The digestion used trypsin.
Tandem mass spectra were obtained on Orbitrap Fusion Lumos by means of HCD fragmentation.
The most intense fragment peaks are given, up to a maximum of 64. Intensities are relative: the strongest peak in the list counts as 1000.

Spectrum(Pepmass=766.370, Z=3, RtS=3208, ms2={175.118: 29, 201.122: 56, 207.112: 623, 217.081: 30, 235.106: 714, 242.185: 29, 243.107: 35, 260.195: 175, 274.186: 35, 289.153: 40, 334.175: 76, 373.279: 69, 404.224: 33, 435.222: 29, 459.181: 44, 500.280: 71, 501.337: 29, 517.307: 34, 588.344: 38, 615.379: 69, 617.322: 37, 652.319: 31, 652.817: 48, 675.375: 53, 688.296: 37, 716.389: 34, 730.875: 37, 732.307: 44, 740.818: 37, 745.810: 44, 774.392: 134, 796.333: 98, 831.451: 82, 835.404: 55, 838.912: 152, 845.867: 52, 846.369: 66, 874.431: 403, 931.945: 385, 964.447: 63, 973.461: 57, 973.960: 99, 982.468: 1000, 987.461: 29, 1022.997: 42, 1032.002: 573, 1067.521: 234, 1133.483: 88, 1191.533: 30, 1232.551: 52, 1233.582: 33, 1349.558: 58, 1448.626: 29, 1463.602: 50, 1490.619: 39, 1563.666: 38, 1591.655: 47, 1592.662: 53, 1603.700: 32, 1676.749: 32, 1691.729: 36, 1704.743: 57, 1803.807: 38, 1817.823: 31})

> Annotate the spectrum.
int VT 201.122 | a2 207.112 | int TD 217.081 | b2 235.106 | y2-H2O 242.185 | int NQ 243.107 | y2 260.195 | b3 334.175 | y3 373.279 | b4 435.222 | int SENQ 459.181 | y4 501.337 | y5 615.379 | y12 2+ 730.875 | y13 2+ 774.392 | y7 831.451 | y14 2+ 838.912 | y15 2+ 874.431 | y16 2+ 931.945 | y17-H2O 2+ 973.461 | y17-NH3 2+ 973.960 | y17 2+ 982.468 | y18-H2O 2+ 1022.997 | y18 2+ 1032.002 | y19 2+ 1067.521

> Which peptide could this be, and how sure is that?
YAVTDAESAREC(cam)ISENQILK (0.99)